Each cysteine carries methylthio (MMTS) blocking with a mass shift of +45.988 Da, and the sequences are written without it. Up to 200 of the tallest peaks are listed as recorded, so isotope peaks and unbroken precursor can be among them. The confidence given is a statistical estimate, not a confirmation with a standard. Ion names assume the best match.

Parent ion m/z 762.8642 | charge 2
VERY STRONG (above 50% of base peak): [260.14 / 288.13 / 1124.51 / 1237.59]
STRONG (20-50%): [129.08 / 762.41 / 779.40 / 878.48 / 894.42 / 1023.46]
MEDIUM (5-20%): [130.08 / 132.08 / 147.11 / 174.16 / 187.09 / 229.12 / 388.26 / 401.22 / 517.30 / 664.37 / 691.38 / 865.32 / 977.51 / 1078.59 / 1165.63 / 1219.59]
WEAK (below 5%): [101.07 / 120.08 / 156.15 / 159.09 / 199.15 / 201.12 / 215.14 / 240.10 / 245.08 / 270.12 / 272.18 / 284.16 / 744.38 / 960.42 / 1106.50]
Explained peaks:
101.07: imm. Q
120.08: imm. F
147.11: y1
159.09: imm. W
215.14: int(IT)
245.08: int(ED)
260.14: a2
270.12: b2-H2O
288.13: b2
388.26: y3
401.22: b3
517.30: y4
664.37: y5
779.40: y6
894.42: y7
1023.46: y8
1106.50: y9-H2O
1124.51: y9
1219.59: y10-H2O
1237.59: y10
Hits:
1. TWITEDDFEQIK (confidence 99%)
Formula: C69H101N15O24
Calculated mass: 1523.7144 Da
Share of listed intensity explained: 73%
Bonds covered: 9 of 11
Protein: Glucan 1,3-beta-glucosidase 2 (EXG2, P52911)
Taxon: Saccharomyces cerevisiae
Precursor neutral mass: 1523.714 Da
Residues the ladder does not order: T1-W2, Q10-I11

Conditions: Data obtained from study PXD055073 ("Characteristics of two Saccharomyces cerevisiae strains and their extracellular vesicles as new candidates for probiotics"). Biological source: Saccharomyces cerevisiae. Sample details: material: extracellular vesicles. Protease used: trypsin. MS instrument: Q Exactive.